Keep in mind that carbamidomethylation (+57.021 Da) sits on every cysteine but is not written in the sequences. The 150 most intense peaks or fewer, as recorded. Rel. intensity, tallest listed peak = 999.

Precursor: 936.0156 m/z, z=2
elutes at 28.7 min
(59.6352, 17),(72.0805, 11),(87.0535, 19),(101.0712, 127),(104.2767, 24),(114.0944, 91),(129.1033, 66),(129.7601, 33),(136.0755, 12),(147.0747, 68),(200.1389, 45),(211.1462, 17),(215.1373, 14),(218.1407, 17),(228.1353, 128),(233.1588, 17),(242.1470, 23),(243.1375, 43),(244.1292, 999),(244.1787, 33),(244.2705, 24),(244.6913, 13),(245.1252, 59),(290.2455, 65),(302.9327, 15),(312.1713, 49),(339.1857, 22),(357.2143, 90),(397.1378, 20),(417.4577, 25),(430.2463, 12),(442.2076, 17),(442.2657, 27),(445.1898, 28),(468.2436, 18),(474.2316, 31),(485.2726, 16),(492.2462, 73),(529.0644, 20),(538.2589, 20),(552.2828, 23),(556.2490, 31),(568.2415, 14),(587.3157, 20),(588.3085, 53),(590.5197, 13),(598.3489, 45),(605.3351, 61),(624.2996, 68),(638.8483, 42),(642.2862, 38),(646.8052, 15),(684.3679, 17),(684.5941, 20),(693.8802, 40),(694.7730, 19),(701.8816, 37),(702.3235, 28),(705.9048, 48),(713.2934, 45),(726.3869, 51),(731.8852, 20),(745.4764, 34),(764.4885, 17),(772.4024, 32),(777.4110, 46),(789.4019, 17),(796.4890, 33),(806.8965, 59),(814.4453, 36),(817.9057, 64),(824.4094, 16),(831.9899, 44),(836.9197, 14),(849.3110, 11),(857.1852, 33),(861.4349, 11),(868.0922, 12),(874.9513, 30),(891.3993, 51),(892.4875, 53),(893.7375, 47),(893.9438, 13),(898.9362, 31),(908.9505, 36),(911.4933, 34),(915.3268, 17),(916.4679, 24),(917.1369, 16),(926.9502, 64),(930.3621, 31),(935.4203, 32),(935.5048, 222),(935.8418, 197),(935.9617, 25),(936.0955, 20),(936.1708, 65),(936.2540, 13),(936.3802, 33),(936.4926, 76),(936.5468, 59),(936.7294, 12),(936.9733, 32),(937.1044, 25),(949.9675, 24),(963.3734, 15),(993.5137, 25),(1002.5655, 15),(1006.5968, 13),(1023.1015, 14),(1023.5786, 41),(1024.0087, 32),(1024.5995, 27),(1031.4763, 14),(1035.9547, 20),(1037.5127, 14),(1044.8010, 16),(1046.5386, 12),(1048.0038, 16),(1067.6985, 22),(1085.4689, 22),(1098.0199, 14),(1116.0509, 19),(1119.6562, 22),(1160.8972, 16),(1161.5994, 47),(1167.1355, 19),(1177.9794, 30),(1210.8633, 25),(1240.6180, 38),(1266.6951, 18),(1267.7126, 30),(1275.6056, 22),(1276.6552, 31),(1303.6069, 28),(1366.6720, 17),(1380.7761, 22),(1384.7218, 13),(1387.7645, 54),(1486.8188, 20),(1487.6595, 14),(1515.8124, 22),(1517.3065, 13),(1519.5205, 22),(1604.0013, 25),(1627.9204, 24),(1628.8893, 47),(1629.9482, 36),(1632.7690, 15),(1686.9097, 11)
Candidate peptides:
#1 NITYLPSGQSVLLQLPQ - 99%
Modified residues: none
Precursor mass error: -1.8 ppm
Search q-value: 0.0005
Protein match: Prohibitin (PHB1, A0A3Q2H5B0)
Residues: 281-297
Precursor neutral mass: 1870.017 Da
Stretches of unproven order: N1-I2, T3-Y4, P6-S7, G8-L12
Ion assignments:
m/z 72.0805: imm(V)
m/z 101.0712: imm(Q)
m/z 136.0755: imm(Y)
m/z 147.0747: y1
m/z 200.1389: a2
m/z 228.1353: b2
m/z 244.1292: y2
m/z 357.2143: y3
m/z 468.2436: y4-NH3
m/z 474.2316: b4-H2O
m/z 485.2726: y4
m/z 492.2462: b4
m/z 587.3157: b5-H2O
m/z 588.3085: b5-NH3
m/z 598.3489: y5
m/z 605.3351: b5
m/z 684.3679: b6-H2O
m/z 772.4024: b7-NH3
m/z 789.4019: b7
m/z 1266.6951: y12
m/z 1627.9204: b15

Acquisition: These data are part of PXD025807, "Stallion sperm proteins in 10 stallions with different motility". The specimen is from Equus caballus. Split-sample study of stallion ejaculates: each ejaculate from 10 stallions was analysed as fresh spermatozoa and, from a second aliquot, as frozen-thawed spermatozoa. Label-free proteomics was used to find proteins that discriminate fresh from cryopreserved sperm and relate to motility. Experimental condition: material: spermatozoa; method: reversed-phase UHPLC, positive ESI, Q-TOF, auto MS/MS, label-free. The digest was prepared with trypsin. Fragmentation technique: CID.